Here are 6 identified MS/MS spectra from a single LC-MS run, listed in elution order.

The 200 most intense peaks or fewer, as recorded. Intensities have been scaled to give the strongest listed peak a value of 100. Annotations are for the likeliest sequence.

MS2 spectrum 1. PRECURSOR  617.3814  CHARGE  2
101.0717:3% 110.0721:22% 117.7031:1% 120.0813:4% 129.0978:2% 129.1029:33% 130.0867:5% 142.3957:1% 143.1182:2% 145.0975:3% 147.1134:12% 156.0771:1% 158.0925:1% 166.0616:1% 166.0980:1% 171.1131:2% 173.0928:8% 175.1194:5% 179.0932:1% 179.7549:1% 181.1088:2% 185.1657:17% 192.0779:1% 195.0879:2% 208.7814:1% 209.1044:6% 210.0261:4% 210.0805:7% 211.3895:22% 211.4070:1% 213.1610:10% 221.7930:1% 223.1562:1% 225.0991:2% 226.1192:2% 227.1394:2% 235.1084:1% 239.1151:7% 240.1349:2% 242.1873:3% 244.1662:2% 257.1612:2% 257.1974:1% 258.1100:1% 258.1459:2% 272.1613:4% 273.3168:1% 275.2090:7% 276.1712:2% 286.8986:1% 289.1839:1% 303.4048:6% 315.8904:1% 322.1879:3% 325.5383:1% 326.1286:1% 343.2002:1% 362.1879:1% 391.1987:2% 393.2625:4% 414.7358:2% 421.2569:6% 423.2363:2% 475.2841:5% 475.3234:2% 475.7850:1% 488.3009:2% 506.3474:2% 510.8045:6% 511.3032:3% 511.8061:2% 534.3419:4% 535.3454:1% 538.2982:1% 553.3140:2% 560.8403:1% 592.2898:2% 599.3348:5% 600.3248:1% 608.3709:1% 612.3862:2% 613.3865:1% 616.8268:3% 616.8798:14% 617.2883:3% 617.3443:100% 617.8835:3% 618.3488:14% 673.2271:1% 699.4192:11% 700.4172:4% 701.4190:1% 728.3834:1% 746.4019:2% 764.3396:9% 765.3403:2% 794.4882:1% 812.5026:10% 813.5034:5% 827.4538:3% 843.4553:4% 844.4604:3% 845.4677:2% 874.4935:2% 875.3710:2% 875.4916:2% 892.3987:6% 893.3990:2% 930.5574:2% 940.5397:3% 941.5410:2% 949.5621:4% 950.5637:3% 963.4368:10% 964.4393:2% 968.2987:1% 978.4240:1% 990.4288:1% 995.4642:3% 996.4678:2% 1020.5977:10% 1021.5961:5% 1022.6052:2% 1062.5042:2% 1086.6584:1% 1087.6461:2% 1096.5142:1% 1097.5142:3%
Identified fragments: 147.1134 y1; 275.2090 y2; 475.3234 y4; 612.3862 y5; 699.4192 y6; 812.5026 y7; 949.5621 y8; 475.2841 y8²⁺; 1020.5977 y9; 510.8045 y9²⁺; 213.1610 b2; 421.2569 b4; 534.3419 b5; 423.2363 b8²⁺; 129.1029 y1-H2O; 130.0867 y1-NH3; 257.1974 y2-H2O; 794.4882 y7-H2O; 827.4538 b8-H2O; 940.5397 b9-H2O; 185.1657 a2; 393.2625 a4; 506.3474 a5; 608.3709 p-NH3²⁺; 616.8798 p²⁺; 322.1879 int AHL; 110.0721 immonium H; 475.7850 y8²⁺ M+1; 511.3032 y9²⁺ M+1; 511.8061 y9²⁺ M+2; 535.3454 b5 M+1; 613.3865 y5 M+1; 700.4172 y6 M+1; 701.4190 y6 M+2; 813.5034 y7 M+1; 941.5410 b9-H2O M+1; 950.5637 y8 M+1; 1021.5961 y9 M+1; 1022.6052 y9 M+2
Candidate sequences:
* LVAHLSHSLKK isolated at M+1 (very high, 99%)
Formula: C56H97N17O14
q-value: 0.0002
Source protein: Acetyl-CoA acetyltransferase 1, isoform A (Acat1, Q9W3N9)

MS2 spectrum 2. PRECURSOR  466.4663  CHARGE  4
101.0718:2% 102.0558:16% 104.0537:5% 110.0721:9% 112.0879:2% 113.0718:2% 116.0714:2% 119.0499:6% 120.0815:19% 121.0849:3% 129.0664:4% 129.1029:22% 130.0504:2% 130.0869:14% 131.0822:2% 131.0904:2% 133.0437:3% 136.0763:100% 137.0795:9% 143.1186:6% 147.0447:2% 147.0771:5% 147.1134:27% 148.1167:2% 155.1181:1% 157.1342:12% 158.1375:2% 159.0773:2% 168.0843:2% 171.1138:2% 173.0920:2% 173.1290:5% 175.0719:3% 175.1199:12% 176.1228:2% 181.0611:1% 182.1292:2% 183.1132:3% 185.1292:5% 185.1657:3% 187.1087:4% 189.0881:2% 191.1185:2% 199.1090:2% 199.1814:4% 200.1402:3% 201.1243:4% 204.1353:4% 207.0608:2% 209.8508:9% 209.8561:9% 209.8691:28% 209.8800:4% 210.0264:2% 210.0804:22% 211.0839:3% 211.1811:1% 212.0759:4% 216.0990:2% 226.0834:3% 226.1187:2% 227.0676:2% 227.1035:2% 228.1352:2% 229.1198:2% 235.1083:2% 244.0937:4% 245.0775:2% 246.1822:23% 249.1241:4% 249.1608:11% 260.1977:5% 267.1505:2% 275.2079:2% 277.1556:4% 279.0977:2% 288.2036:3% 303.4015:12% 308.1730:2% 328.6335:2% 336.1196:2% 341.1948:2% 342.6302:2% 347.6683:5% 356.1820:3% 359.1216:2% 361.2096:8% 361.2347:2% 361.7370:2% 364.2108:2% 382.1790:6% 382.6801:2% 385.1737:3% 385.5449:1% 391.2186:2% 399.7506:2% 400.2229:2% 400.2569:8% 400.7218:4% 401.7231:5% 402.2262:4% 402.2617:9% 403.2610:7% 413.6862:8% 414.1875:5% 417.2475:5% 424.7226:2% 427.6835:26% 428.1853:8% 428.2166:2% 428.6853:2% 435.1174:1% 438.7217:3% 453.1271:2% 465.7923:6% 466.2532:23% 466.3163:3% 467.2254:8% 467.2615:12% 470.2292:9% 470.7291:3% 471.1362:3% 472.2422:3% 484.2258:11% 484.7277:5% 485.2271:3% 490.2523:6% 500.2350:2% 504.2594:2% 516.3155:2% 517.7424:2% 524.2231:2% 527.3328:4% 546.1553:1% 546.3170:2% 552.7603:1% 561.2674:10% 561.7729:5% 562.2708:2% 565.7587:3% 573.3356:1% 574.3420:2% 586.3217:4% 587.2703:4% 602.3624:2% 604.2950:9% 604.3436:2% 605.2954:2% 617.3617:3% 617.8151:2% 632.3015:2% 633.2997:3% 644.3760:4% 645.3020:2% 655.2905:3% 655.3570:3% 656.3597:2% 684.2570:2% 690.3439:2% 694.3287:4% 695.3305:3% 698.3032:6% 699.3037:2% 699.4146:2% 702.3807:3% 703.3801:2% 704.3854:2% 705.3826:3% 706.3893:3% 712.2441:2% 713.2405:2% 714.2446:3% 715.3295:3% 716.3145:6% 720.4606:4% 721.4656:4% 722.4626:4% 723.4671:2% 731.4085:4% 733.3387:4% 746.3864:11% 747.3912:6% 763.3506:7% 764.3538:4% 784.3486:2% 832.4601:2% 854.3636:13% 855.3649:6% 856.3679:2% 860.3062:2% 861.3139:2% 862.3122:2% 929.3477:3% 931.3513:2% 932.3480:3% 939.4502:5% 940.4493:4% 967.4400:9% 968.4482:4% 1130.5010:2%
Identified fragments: 147.1134 y1; 246.1822 y2; 361.2096 y3; 490.2523 y4; 604.2950 y5; 733.3387 y6; 171.1138 b2; 308.1730 b3; 694.3287 b6; 347.6683 b6²⁺; 854.3636 b7; 427.6835 b7²⁺; 967.4400 b8; 484.2258 b8²⁺; 1130.5010 b9; 565.7587 b9²⁺; 129.1029 y1-H2O; 130.0869 y1-NH3; 472.2422 y4-H2O; 587.2703 y5-NH3; 715.3295 y6-H2O; 716.3145 y6-NH3; 143.1186 a2; 939.4502 a8; 359.1216 int NED; 524.2231 int HRDD; 102.0558 immonium E; 110.0721 immonium H; 112.0879 immonium R-NH3; 133.0437 immonium C(cam); 136.0763 immonium Y; 131.0904 y1-NH3 M+1; 137.0795 immonium Y M+1; 148.1167 y1 M+1; 428.1853 b7²⁺ M+1; 428.6853 b7²⁺ M+2; 484.7277 b8²⁺ M+1; 485.2271 b8²⁺ M+2; 605.2954 y5 M+1; 695.3305 b6 M+1; 855.3649 b7 M+1; 856.3679 b7 M+2; 940.4493 a8 M+1; 968.4482 b8 M+1
Candidate sequences:
* GLHRDDC(cam)LYENEDVK (very high, 99%)
Formula: C77H119N23O29S
Precursor mass error: +5.2 ppm
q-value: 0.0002
Source protein: Cytochrome b-c1 complex subunit 7 (UQCR-14, Q9VXI6)

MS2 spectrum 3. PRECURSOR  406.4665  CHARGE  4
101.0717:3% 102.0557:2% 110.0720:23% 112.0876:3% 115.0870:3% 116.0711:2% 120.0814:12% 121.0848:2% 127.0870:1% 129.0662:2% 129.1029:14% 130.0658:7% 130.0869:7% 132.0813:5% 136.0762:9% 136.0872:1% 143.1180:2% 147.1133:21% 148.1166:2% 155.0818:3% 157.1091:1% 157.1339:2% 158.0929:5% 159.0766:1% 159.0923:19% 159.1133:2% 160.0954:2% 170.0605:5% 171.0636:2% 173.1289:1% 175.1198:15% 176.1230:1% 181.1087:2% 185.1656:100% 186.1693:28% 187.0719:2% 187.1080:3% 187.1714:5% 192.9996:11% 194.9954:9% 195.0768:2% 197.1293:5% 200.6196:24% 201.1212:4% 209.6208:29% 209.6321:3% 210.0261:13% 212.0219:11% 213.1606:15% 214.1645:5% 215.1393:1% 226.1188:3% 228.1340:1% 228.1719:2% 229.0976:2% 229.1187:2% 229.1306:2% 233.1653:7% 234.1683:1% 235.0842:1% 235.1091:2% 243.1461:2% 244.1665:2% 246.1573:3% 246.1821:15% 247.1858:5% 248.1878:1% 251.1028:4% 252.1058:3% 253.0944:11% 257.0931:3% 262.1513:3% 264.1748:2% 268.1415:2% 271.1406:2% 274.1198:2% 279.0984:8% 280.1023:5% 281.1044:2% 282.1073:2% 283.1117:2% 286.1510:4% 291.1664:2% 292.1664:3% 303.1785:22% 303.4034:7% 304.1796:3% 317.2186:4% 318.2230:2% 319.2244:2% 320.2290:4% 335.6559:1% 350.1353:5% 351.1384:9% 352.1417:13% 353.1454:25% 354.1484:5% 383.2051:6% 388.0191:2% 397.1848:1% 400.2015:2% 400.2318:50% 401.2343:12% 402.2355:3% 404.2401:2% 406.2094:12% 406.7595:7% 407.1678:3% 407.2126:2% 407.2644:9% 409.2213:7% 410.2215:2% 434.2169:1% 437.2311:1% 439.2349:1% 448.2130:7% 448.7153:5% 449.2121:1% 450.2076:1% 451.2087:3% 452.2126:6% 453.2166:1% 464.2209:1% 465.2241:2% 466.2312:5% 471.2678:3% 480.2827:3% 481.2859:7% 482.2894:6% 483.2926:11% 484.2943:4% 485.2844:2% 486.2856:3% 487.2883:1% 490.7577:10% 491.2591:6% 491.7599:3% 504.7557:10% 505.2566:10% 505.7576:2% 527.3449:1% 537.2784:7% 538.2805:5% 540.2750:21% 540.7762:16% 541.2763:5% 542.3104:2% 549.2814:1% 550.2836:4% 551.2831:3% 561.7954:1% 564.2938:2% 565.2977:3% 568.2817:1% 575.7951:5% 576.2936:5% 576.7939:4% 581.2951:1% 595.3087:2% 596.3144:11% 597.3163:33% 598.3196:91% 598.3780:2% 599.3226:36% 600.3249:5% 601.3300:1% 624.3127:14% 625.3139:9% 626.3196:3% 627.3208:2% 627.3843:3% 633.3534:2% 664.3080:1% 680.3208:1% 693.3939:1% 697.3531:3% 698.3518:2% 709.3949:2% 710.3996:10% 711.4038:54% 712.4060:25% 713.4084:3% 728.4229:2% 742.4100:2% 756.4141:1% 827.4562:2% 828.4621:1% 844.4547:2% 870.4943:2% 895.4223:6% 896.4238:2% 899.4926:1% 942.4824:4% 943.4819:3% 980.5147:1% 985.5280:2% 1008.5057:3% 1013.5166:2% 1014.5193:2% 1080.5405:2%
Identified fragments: 175.1198 y1; 246.1573 y2; 303.1785 y3; 400.2318 y4; 200.6196 y4²⁺; 471.2678 y5; 542.3104 y6; 253.0944 b2; 335.6559 b5²⁺; 895.4223 b8; 448.2130 b8²⁺; 1008.5057 b9; 504.7557 b9²⁺; 540.2750 b10²⁺; 575.7951 b11²⁺; 157.1091 y1-H2O; 158.0929 y1-NH3; 229.1306 y2-NH3; 286.1510 y3-NH3; 383.2051 y4-NH3; 596.3144 y7-NH3; 235.0842 b2-H2O; 980.5147 a9; 226.1188 int PAG; 110.0720 immonium H; 112.0876 immonium R-NH3; 120.0814 immonium F; 121.0848 immonium F M+1; 176.1230 y1 M+1; 201.1212 y4²⁺ M+1; 304.1796 y3 M+1; 401.2343 y4 M+1; 402.2355 y4 M+2; 448.7153 b8²⁺ M+1; 505.2566 b9²⁺ M+1; 505.7576 b9²⁺ M+2; 540.7762 b10²⁺ M+1; 541.2763 b10²⁺ M+2; 576.2936 b11²⁺ M+1; 576.7939 b11²⁺ M+2; 597.3163 y7-NH3 M+1; 598.3196 y7-NH3 M+2; 599.3226 y7-NH3 M+3; 896.4238 b8 M+1
Candidate sequences:
* HDFNRPAGIAAAPGAR isolated at M+2 (very high, 99%)
Formula: C70H109N25O20
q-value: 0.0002
Source protein: 2-oxoglutarate dehydrogenase, mitochondrial (Ogdh1, A8JNU6)

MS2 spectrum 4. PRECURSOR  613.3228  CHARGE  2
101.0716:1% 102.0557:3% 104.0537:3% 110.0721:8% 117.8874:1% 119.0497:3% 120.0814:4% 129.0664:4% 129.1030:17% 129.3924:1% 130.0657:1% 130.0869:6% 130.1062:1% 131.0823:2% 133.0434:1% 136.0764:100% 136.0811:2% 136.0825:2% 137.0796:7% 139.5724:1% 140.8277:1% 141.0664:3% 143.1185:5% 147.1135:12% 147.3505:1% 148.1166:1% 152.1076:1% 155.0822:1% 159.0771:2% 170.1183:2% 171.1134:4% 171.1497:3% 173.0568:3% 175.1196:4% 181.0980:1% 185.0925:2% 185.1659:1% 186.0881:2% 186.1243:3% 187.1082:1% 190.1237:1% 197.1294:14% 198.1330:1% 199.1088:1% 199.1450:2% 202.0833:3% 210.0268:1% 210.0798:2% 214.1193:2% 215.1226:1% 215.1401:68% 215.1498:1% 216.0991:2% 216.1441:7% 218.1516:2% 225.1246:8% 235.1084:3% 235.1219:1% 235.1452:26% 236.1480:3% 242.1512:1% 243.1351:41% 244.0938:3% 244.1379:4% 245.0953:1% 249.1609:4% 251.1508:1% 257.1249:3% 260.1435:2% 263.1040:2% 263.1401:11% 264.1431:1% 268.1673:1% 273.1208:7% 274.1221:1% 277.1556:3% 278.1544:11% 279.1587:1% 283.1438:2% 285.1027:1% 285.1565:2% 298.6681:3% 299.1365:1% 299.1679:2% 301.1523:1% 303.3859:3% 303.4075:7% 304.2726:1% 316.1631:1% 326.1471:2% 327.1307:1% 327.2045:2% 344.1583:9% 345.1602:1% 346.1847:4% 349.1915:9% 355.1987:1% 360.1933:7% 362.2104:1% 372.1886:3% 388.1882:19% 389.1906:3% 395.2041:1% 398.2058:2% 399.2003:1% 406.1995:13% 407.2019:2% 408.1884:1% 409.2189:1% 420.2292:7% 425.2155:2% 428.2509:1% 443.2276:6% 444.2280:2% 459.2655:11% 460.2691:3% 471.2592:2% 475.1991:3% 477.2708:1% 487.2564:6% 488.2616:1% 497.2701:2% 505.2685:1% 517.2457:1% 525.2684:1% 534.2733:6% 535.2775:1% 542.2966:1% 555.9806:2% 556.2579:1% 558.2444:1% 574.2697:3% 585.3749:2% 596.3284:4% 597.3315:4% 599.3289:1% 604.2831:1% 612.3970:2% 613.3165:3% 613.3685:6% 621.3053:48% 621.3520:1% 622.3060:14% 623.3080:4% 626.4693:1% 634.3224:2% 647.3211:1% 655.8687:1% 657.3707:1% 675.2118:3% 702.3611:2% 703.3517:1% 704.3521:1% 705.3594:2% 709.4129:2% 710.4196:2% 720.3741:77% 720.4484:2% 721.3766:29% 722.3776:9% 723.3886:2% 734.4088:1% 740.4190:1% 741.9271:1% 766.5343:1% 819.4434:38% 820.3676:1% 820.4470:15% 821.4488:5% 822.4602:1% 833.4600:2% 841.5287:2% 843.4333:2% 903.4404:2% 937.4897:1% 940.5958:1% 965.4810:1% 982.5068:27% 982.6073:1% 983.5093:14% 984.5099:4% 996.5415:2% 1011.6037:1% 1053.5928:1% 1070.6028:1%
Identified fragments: 147.1135 y1; 278.1544 y2; 349.1915 y3; 420.2292 y4; 534.2733 y5; 621.3053 y6; 720.3741 y7; 819.4434 y8; 982.5068 y9; 243.1351 b2; 406.1995 b3; 505.2685 b4; 129.1030 y1-H2O; 130.0869 y1-NH3; 260.1435 y2-H2O; 517.2457 y5-NH3; 604.2831 y6-NH3; 702.3611 y7-H2O; 703.3517 y7-NH3; 965.4810 y9-NH3; 225.1246 b2-H2O; 388.1882 b3-H2O; 487.2564 b4-H2O; 102.0557 a1; 215.1401 a2; 477.2708 a4; 171.1497 int VV-CO; 186.0881 int NA; 187.1082 int VS; 199.1450 int VV; 202.0833 int SN; 235.1452 int YV-CO; 249.1609 int LY-CO; 257.1249 int NAA; 263.1401 int YV; 273.1208 int SNA; 274.1221 int AAM; 277.1556 int LY; 283.1438 int VSN-H2O; 301.1523 int VSN; 344.1583 int SNAA; 362.2104 int YVV; 372.1886 int VSNA; 104.0537 immonium M; 136.0764 immonium Y; 137.0796 immonium Y M+1; 148.1166 y1 M+1; 216.1441 a2 M+1; 236.1480 int YV-CO M+1; 244.1379 b2 M+1; 264.1431 int YV M+1; 279.1587 y2 M+1; 345.1602 int SNAA M+1; 389.1906 b3-H2O M+1; 407.2019 b3 M+1; 488.2616 b4-H2O M+1; 535.2775 y5 M+1; 622.3060 y6 M+1; 623.3080 y6 M+2; 704.3521 y7-NH3 M+1; 721.3766 y7 M+1; 722.3776 y7 M+2; 820.4470 y8 M+1; 821.4488 y8 M+2; 983.5093 y9 M+1; 984.5099 y9 M+2
Candidate sequences:
* ELYVVSNAAMK isolated at M+1 (very high, 99%)
Formula: C54H89N13O17S
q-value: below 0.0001
Source protein: Aminomethyltransferase (Gcst, Q5BII9)

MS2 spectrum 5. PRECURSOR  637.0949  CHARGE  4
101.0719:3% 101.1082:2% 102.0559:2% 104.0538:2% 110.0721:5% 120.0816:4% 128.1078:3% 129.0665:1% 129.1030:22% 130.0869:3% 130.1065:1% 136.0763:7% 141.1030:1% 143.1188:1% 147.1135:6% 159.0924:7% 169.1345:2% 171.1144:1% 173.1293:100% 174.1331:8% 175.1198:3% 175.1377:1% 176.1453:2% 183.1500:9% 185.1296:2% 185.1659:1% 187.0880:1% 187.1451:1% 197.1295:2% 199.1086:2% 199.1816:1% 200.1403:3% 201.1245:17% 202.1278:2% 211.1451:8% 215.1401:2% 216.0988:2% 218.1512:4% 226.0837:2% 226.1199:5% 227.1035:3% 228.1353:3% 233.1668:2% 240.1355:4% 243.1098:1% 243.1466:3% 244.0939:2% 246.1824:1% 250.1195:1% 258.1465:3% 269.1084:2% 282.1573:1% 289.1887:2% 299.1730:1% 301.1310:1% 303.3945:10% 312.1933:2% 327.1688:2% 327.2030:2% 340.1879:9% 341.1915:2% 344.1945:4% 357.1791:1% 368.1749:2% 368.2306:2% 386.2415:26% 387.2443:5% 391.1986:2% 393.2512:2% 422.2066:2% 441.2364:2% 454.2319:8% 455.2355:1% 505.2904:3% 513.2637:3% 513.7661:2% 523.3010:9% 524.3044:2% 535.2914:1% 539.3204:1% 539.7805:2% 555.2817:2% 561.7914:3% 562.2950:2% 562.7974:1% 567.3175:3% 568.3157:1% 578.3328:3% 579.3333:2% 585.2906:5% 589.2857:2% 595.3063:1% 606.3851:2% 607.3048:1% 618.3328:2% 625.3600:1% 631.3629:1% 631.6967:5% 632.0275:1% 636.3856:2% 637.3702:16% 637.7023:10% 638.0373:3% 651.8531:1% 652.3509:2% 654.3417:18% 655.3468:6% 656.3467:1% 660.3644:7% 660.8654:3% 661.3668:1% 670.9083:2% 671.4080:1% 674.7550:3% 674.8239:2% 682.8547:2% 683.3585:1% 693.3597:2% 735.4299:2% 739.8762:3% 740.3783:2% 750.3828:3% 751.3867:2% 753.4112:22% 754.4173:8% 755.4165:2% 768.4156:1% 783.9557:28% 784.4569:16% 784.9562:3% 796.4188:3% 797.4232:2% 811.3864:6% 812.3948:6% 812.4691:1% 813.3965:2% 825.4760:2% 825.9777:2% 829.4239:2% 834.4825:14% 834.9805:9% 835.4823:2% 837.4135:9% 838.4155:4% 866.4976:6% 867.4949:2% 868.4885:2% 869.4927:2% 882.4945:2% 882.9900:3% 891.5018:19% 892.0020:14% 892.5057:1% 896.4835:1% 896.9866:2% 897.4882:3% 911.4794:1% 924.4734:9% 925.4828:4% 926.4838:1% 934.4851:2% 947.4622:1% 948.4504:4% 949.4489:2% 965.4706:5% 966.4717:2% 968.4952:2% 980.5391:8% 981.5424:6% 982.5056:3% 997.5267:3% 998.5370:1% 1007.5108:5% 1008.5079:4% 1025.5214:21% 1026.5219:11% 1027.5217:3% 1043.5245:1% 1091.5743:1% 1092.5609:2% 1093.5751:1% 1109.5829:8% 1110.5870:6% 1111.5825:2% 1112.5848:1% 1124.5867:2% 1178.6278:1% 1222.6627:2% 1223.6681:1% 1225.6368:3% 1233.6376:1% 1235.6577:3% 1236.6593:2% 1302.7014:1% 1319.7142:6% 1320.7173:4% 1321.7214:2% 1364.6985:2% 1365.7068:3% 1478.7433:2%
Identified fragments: 147.1135 y1; 218.1512 y2; 289.1887 y3; 386.2415 y4; 523.3010 y5; 654.3417 y6; 753.4112 y7; 866.4976 y8; 980.5391 y9; 1109.5829 y10; 1222.6627 y11; 1319.7142 y12; 660.3644 y12²⁺; 201.1245 b2; 258.1465 b3; 1124.5867 b10; 1225.6368 b11; 896.4835 b16²⁺; 129.1030 y1-H2O; 130.0869 y1-NH3; 200.1403 y2-H2O; 368.2306 y4-H2O; 1091.5743 y10-H2O; 1092.5609 y10-NH3; 1302.7014 y12-NH3; 651.8531 y12-NH3²⁺; 240.1355 b3-H2O; 173.1293 a2; 143.1188 int LG-CO; 171.1144 int LG; 183.1500 int PL-CO; 187.1451 int IT-CO; 197.1295 int IT-H2O; 199.1086 int TP; 211.1451 int PL; 215.1401 int IT; 216.0988 int EN-CO; 226.0837 int EN-H2O; 227.1035 int PE; 228.1353 int NL; 244.0939 int EN; 269.1084 int MH; 301.1310 int GGW; 312.1933 int ITP; 327.2030 int NLV; 340.1879 int PEI; 357.1791 int LEN; 368.1749 int VMH; 441.2364 int PEIT; 454.2319 int PLEN; 567.3175 int PLENL; 101.0719 immonium Q; 101.1082 immonium K; 102.0559 immonium E; 104.0538 immonium M; 110.0721 immonium H; 159.0924 immonium W; 130.1065 y1-H2O M+1; 174.1331 a2 M+1; 175.1377 a2 M+2; 202.1278 b2 M+1; 341.1915 int PEI M+1; 387.2443 y4 M+1; 455.2355 int PLEN M+1; 524.3044 y5 M+1; 568.3157 int PLENL M+1; 652.3509 y12-NH3²⁺ M+1; 655.3468 y6 M+1; 656.3467 y6 M+2; 660.8654 y12²⁺ M+1; 661.3668 y12²⁺ M+2; 754.4173 y7 M+1; 755.4165 y7 M+2; 867.4949 y8 M+1; 896.9866 b16²⁺ M+1; 897.4882 b16²⁺ M+2; 981.5424 y9 M+1; 1110.5870 y10 M+1; 1111.5825 y10 M+2; 1112.5848 y10 M+3; 1223.6681 y11 M+1; 1320.7173 y12 M+1; 1321.7214 y12 M+2
Candidate sequences:
* SLGGWQRPEITPLENLVMHPAAK isolated at M+1 (very high, 99%)
Formula: C114H182N32O32S
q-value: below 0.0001
Source protein: Branched-chain-amino-acid aminotransferase (Bcat, Q9VYD5)

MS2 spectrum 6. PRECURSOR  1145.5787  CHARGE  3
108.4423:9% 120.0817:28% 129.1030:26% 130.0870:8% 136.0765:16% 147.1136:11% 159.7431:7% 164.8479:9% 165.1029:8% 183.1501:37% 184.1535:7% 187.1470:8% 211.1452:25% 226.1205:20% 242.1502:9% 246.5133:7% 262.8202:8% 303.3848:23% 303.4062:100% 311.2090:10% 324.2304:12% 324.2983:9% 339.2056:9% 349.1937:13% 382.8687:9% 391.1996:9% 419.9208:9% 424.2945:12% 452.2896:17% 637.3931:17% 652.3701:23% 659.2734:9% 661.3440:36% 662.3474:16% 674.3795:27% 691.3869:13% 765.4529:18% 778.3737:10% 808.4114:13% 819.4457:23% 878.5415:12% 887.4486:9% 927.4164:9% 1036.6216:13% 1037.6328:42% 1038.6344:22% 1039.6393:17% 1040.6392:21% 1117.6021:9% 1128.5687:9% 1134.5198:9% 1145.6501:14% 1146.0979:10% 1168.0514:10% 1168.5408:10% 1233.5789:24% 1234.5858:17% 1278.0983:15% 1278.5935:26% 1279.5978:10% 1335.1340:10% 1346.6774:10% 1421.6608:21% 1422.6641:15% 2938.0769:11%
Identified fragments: 147.1136 y1; 349.1937 y3; 691.3869 y7; 819.4457 y9; 1233.5789 y13; 1421.6608 y15; 1168.0514 y24²⁺; 1278.0983 y26²⁺; 226.1205 b3; 339.2056 b4; 452.2896 b5; 652.3701 b7; 765.4529 b8; 878.5415 b9; 129.1030 y1-H2O; 130.0870 y1-NH3; 311.2090 a4; 424.2945 a5; 324.2304 int PIL; 391.1996 int LGYG; 637.3931 int PILAEI; 136.0765 immonium Y; 1234.5858 y13 M+1; 1278.5935 y26²⁺ M+1; 1422.6641 y15 M+1
Candidate sequences:
* GAPILAEILGYGLSGDAYHITSPSDDGAGATLAMK isolated at M+2 (high, 90%)
Formula: C151H238N38O51S
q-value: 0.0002

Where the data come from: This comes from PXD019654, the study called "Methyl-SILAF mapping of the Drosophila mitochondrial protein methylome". Sampled organism(s): Drosophila melanogaster. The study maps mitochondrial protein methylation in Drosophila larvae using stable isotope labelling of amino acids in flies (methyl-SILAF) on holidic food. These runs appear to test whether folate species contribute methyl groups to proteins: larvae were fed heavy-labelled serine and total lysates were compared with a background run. The protease here was trypsin. Acquired with HCD fragmentation.